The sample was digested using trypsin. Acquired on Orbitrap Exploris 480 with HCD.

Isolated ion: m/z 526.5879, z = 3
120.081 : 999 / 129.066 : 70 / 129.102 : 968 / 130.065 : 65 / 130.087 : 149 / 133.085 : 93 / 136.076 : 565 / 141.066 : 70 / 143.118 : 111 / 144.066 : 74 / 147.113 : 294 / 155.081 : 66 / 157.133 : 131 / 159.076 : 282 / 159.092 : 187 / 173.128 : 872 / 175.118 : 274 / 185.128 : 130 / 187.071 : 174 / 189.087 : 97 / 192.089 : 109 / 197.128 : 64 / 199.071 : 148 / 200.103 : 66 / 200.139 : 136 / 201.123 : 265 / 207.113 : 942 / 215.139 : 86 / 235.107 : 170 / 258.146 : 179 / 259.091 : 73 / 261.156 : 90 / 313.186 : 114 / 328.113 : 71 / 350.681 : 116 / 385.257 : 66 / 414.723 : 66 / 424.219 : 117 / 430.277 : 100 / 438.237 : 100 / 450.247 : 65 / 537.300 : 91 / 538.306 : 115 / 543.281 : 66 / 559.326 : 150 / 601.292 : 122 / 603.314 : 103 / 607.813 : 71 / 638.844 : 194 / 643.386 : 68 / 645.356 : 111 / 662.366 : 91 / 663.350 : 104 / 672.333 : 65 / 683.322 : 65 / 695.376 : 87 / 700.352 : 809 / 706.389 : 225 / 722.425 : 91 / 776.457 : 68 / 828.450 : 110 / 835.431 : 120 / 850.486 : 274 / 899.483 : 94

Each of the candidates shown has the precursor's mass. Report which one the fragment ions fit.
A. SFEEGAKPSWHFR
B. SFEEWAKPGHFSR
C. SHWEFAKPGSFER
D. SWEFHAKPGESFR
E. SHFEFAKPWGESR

SFEEWAKPGHFSR, labeled B. The matched b and y ions number 5 for A, 11 for B, 1 for C, 1 for D and 1 for E.

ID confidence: 99%
Explained peaks: immonium F at 120.08 | immonium W at 159.09 | y1 at 175.12 | a2 at 207.11 | b2 at 235.11 | y6++ at 350.68 | y7++ at 414.72 | y8++ at 450.25 | y9++ at 543.28 | y10++ at 607.81 | y11++ at 672.33 | y6-NH3 at 683.32 | y6 at 700.35 | y7 at 828.45 | y8 at 899.48